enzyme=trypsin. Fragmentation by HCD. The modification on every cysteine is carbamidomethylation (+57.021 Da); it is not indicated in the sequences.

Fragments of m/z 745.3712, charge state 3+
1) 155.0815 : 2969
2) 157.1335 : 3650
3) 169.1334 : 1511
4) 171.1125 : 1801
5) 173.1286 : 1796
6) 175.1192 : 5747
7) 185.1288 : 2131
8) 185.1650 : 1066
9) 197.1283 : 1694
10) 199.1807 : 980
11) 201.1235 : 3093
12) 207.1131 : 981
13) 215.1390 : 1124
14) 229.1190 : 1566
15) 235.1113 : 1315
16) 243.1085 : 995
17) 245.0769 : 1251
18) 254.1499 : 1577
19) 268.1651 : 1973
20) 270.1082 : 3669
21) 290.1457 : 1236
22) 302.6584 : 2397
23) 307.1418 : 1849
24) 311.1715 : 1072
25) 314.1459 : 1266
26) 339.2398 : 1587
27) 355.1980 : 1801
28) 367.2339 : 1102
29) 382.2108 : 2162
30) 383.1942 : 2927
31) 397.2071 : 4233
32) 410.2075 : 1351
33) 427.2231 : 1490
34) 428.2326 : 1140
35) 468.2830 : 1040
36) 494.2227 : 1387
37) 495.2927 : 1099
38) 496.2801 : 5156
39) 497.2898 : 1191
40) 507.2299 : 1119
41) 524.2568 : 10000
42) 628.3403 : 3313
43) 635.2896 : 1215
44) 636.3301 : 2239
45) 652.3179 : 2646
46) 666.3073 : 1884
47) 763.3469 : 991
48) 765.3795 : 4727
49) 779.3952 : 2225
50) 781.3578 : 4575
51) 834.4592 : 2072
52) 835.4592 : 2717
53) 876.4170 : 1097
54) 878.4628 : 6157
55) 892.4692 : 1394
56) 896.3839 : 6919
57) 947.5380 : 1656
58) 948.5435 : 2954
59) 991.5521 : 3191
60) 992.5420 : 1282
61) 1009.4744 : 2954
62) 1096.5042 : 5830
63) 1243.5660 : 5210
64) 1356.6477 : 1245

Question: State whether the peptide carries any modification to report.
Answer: No, none.

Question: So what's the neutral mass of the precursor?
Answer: With 1.00728 as the proton mass, (m/z − 1.00728) × 3 = 2233.092 Da.

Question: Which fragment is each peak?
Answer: y1 175.1192, y2 290.1457, y4 524.2568, y5 652.3179, y6 781.3578, y7 896.3839, y8 1009.4744, y9 1096.5042, y10 1243.5660, y11 1356.6477, b2 197.1283, b3 254.1499, b4 367.2339, b5 496.2801, b8 765.3795, b9 878.4628, b10 991.5521, y4-NH3 507.2299, y5-NH3 635.2896, y6-H2O 763.3469, a2 169.1334, a4 339.2398, a5 468.2830, int(PG) 155.0815, int(GI) 171.1125, int(SL-CO) 173.1286, int(SL) 201.1235, int(DI) 229.1190, int(DE) 245.0769, int(PGI) 268.1651, int(PGD) 270.1082, int(PGDI) 383.1942, int(PGIE) 397.2071

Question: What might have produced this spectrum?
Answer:
  VPGIEPGDIIFSLDEQPHDR [very likely, 85%]

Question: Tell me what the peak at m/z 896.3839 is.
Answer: Identity of m/z 896.3839: y7 - the last 7 residues (DEQPHDR), charge 1+.

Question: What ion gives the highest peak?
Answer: m/z: 524.2568 | Ion: y4 | Description: the last 4 residues (PHDR), charge 1+